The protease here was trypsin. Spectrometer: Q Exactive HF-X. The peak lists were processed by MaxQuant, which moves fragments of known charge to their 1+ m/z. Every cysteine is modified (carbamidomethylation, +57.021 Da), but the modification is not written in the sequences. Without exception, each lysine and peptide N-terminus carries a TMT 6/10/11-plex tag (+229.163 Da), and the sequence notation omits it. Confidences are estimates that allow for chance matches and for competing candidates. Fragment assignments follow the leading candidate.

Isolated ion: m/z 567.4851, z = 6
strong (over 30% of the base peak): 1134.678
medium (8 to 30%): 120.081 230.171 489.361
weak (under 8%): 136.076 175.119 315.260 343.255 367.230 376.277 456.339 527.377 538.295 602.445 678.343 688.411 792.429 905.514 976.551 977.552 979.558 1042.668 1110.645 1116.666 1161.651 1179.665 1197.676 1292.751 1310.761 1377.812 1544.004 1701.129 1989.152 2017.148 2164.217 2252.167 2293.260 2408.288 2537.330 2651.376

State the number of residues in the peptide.
22 residues in total.

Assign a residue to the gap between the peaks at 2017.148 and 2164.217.
Spacing 147.069 -> phenylalanine (F), residue mass 147.068.

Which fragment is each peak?
| m/z | ion |
|---|---|
| 376.28 | y1 |
| 489.36 | y2 |
| 602.45 | y3 |
| 367.23 | b1 |
| 538.30 | b3 |
| 1110.65 | b7 |
| 1197.68 | b8 |
| 1310.76 | b9 |
| 2017.15 | b13 |
| 2164.22 | b14 |
| 2293.26 | b15 |
| 2408.29 | b16 |
| 2537.33 | b17 |
| 2651.38 | b18 |
| 1179.67 | b8-H2O |
| 1292.75 | b9-H2O |
| 1989.15 | a13 |
| 120.08 | imm. F |
| 136.08 | imm. Y |
| 230.17 | cleaved tag |

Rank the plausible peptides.
HNGTGGKSIYGEKFEDENFILK, near certain

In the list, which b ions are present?
b1, b3, b7, b8, b9, b13, b14, b15, b16, b17 and b18.

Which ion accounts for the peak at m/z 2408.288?
m/z 2408.288 is due to b16, that is, the first 16 residues (HNGTGGKSIYGEKFED), charge 1+.

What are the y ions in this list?
y1, y2 and y3.

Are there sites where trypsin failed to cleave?
Number missed: 2, directly after K7 and K13.